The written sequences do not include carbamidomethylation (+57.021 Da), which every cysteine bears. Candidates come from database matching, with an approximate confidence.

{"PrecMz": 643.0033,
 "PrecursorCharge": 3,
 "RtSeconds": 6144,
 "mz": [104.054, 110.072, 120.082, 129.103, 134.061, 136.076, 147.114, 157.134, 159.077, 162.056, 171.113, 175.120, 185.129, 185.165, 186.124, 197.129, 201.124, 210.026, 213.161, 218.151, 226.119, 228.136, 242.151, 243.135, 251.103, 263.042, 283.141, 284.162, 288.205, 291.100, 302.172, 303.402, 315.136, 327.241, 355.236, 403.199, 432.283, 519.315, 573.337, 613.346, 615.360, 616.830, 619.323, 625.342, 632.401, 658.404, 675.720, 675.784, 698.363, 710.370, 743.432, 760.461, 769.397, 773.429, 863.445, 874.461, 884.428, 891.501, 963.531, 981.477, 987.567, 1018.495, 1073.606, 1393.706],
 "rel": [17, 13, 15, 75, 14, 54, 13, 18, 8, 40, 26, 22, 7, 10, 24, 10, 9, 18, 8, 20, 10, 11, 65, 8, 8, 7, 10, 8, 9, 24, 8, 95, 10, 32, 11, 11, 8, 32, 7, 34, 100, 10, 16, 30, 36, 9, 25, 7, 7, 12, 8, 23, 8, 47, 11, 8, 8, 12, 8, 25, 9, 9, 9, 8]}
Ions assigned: y1 147.114 | y2 218.151 | y4 432.283 | y5 519.315 | y6 632.401 | y7 760.461 | b2 171.113 | b3 242.151 | b4 355.236 | y1-H2O 129.103 | y2-NH3 201.124 | y7-NH3 743.432 | a4 327.241 | int. LST-H2O 284.162 | int. LST 302.172 | immonium M 104.054 | immonium Y 136.076
First choice: IGAIYEGTTNM[Oxidation]QLSTIAK
Confidence in the match: 99%
Mods: oxidation on M11
Calculated mass: 1925.9768 Da
Explained intensity: 35%
Cleavages seen: 9 of 17
Precursor neutral mass: 1925.988 Da

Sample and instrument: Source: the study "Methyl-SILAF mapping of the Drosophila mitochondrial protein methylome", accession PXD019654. Sample origin: Drosophila melanogaster. Enzyme used for proteolysis: trypsin. Fragmentation used: HCD.